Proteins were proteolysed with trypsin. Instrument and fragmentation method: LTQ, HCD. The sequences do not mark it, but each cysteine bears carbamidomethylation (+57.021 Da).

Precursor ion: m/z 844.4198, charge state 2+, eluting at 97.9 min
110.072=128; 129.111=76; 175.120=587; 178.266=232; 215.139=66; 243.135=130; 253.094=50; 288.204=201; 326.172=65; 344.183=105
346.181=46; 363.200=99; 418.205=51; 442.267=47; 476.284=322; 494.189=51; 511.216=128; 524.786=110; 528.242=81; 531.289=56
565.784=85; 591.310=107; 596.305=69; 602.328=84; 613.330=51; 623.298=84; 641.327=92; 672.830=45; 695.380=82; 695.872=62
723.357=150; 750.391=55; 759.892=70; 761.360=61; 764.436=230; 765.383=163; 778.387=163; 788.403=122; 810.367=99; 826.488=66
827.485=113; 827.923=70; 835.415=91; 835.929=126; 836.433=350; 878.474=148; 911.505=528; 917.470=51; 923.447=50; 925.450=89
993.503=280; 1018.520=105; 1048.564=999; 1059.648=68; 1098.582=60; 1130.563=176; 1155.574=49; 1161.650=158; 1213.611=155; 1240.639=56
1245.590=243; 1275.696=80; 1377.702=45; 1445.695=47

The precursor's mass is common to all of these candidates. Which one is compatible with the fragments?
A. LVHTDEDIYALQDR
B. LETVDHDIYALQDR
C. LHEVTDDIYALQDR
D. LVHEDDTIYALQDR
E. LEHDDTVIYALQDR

B - LETVDHDIYALQDR. b and y ions matched in the spectrum: 9 for A, 18 for B, 9 for C, 8 for D and 11 for E.

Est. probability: 99%
Annotation: 110.072 [immonium H]; 175.120 [y1]; 215.139 [a2]; 243.135 [b2]; 326.172 [b3-H2O]; 344.183 [b3]; 418.205 [y3]; 531.289 [y4]; 565.784 [y9^2]; 602.328 [y5]; 623.298 [y10^2]; 672.830 [y11^2]; 723.357 [y12^2]; 765.383 [y6]; 810.367 [b7]; 835.415 [p-H2O^2]; 878.474 [y7]; 923.447 [b8]; 993.503 [y8]; 1130.563 [y9]; 1245.590 [y10]; 1445.695 [y12]